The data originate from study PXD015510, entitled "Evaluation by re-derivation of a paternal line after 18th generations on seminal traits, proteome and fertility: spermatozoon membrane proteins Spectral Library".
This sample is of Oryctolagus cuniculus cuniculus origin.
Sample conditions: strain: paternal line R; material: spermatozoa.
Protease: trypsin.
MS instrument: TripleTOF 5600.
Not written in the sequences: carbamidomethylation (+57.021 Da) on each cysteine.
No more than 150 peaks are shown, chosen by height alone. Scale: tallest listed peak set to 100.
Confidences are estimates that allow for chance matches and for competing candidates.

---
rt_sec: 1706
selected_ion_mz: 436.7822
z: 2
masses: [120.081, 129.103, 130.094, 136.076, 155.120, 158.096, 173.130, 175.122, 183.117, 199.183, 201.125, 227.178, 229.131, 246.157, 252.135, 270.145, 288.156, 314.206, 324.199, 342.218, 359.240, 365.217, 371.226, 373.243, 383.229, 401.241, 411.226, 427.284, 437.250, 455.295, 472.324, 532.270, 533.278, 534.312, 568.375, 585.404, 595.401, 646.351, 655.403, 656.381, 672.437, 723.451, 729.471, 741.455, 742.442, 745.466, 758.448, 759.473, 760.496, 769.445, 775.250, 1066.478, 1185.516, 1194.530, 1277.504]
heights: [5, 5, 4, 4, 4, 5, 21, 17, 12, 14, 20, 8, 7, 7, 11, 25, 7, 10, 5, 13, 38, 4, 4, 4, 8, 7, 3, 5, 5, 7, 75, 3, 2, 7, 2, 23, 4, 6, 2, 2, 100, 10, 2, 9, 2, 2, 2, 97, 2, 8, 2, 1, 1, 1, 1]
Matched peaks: 175.122 is y1 +R, 246.157 is y2 +A, 359.240 is y3 +L, 472.324 is y4 +I, 585.404 is y5 +I, 672.437 is y6 +S, 759.473 is y7 +S, 201.125 is b2 +LS, 288.156 is b3 +S, 401.241 is b4 +I, 229.131 is y2-NH3, 342.218 is y3-NH3, 455.295 is y4-NH3, 568.375 is y5-NH3, 741.455 is y7-H2O, 742.442 is y7-NH3, 183.117 is b2-H2O, 270.145 is b3-H2O, 383.229 is b4-H2O, 173.130 is a2, 373.243 is a4, 314.206 is internal SII
Assignment: LSSIILAR [high, 99%]
Calculated mass: 871.5491 Da | Precursor mass error: +0.9 ppm | Intensity explained: 78% | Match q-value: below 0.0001 | Protein: Nucleoporin 210 like (NUP210L, G1T214) | Species: Oryctolagus cuniculus | Observed mass: 871.550 Da | Stretches of unproven order: none